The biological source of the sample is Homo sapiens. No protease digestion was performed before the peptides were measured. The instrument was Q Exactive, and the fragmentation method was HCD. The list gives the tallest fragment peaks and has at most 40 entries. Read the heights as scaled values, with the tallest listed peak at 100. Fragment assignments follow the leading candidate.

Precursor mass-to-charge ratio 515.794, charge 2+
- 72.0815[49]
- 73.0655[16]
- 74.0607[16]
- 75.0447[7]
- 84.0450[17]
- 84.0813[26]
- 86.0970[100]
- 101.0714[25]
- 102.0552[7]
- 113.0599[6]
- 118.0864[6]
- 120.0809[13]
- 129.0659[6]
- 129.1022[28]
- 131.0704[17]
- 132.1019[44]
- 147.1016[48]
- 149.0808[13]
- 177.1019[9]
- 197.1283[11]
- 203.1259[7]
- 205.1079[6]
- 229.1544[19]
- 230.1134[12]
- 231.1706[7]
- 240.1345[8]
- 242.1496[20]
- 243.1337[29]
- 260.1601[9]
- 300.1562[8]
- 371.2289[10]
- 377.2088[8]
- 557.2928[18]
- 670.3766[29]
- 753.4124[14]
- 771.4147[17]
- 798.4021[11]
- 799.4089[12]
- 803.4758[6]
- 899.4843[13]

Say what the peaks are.
  74.0607 immonium T
  84.0450 immonium E-H2O
  84.0813 immonium K-NH3
  86.0970 immonium L/I
  101.0714 immonium Q
  102.0552 immonium E
  132.1019 y1
  230.1134 int(TQ)
  240.1345 b2-H2O
  242.1496 y2-H2O
  243.1337 y2-NH3
  260.1601 y2
  300.1562 int(EIG)
  371.2289 b3
  377.2088 b7-H2O++
  557.2928 b5
  670.3766 b6
  753.4124 b7-H2O
  899.4843 b8

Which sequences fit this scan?
KEIGELTQL
ID confidence: 99%

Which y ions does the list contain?
y1 and y2.

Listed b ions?
b3, b5, b6 and b8.